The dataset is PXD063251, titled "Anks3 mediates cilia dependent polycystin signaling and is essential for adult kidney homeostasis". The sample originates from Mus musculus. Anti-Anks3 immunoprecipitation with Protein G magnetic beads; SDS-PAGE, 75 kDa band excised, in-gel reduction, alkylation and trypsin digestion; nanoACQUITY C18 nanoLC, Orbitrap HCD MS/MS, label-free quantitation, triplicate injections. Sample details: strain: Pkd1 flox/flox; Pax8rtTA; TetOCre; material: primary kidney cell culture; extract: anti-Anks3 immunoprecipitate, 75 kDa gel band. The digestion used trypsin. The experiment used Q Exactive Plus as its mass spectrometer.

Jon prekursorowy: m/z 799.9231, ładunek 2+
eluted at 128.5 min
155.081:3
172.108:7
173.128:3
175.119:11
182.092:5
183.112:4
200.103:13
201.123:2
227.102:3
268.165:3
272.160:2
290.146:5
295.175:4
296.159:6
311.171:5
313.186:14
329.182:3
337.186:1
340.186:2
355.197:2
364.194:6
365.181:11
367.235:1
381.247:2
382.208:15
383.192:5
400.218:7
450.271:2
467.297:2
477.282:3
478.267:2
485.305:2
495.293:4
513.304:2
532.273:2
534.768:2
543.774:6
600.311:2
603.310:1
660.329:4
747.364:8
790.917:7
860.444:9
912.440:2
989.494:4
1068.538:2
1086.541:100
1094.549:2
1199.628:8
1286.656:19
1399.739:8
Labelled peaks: 175.119 -> y1; 290.146 -> y2; 532.273 -> y4; 603.310 -> y5; 660.329 -> y6; 747.364 -> y7; 860.444 -> y8; 989.494 -> y9; 1086.541 -> y10; 543.774 -> y10++; 1199.628 -> y11; 600.311 -> y11++; 1286.656 -> y12; 1399.739 -> y13; 200.103 -> b2; 313.186 -> b3; 400.218 -> b4; 513.304 -> b5; 365.181 -> y7-H2O++; 1068.538 -> y10-H2O; 534.768 -> y10-H2O++; 182.092 -> b2-H2O; 295.175 -> b3-H2O; 296.159 -> b3-NH3; 382.208 -> b4-H2O; 383.192 -> b4-NH3; 495.293 -> b5-H2O; 172.108 -> a2; 485.305 -> a5; 790.917 -> p-H2O++; 173.128 -> internal LS-CO; 183.112 -> internal LS-H2O; 201.123 -> internal LS; 227.102 -> internal PE; 272.160 -> internal ALS; 329.182 -> internal LSGA; 340.186 -> internal LPE
Match: QALSLPELSGALEDR
Estimated confidence: confident, 99%
Mods: none; Theoretical neutral mass: 1597.8312 Da; Precursor error: +0.3 ppm; Backbone bonds with an ion: 12 of 14; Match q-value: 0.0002; Precursor neutral mass: 1597.832 Da; Termini: one end was not made by the enzyme; Residues the ladder does not order: Q1-A2, L12-E13